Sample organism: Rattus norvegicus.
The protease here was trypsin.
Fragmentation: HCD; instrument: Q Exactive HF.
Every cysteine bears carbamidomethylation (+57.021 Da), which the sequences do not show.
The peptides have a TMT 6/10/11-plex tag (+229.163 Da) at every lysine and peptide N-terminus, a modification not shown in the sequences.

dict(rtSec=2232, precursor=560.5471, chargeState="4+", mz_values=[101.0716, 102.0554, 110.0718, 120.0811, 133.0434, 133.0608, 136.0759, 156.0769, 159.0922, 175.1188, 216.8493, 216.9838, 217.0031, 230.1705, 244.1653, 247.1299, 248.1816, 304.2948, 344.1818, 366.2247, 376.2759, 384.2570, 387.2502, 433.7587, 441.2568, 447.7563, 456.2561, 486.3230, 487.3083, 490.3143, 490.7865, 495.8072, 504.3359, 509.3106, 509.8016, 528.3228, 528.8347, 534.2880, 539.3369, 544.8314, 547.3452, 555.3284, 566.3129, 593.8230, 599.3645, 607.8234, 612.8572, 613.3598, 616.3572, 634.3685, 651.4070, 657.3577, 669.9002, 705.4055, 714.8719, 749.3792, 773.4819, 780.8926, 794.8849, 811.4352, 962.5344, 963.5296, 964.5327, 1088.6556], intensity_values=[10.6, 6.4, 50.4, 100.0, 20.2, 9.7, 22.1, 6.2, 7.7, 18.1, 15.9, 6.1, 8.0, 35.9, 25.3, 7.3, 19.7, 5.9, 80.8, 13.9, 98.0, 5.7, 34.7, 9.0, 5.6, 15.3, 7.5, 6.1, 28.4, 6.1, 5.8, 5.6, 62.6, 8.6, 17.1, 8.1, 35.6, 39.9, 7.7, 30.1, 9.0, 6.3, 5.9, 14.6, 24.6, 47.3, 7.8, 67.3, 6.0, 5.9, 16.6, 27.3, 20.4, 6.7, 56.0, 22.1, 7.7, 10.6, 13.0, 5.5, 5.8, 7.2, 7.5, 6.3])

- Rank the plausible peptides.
  ARPPTEGEFVDCFQK, probability 99%

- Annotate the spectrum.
  101.0716 immonium Q; 102.0554 immonium E; 120.0811 immonium F; 133.0434 immonium C(cam); 230.1705 cleaved tag; 376.2759 y1; 441.2568 b6^2; 486.3230 y2-18; 487.3083 y2-17; 504.3359 y2; 534.2880 b8^2; 607.8234 b9^2; 657.3577 b10^2; 714.8719 b11^2; 794.8849 b12^2; 811.4352 y4